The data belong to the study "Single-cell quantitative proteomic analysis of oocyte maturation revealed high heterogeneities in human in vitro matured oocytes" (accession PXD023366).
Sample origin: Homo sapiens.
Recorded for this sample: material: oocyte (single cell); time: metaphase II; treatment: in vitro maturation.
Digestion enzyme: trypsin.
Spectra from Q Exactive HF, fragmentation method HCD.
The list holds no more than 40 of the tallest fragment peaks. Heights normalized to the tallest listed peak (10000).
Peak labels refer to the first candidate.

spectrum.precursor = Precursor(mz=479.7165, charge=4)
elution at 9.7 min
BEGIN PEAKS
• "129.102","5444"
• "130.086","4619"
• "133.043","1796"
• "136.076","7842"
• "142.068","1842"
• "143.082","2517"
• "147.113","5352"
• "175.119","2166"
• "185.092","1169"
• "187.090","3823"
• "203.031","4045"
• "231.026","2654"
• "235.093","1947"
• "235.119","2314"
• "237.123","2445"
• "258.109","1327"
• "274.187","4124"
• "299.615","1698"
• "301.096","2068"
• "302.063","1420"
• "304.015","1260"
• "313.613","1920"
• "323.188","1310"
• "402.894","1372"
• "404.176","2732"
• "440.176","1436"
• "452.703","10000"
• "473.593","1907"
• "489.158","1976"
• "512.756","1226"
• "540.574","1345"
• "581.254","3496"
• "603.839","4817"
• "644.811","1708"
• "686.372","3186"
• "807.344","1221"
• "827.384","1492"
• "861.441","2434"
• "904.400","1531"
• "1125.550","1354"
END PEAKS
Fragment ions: 129.102: y1-H2O; 130.086: y1-NH3; 136.076: Y immonium; 147.113: y1; 235.093: a2; 323.188: y5++; 512.756: y8++; 644.811: y10++; 827.384: y14++; 861.441: y7; 1125.550: y9
Interpretation: MMNGGHYTYSENRVEK 90%
Chemical formula: C80H122N24O27S2
Calculated monoisotopic mass: 1914.8353 Da
Share of listed intensity explained: 32%
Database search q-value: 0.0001
Source protein: Parkinson disease protein 7 (PARK7, Q99497)
Residues: 133-148
Neutral mass: 1914.837 Da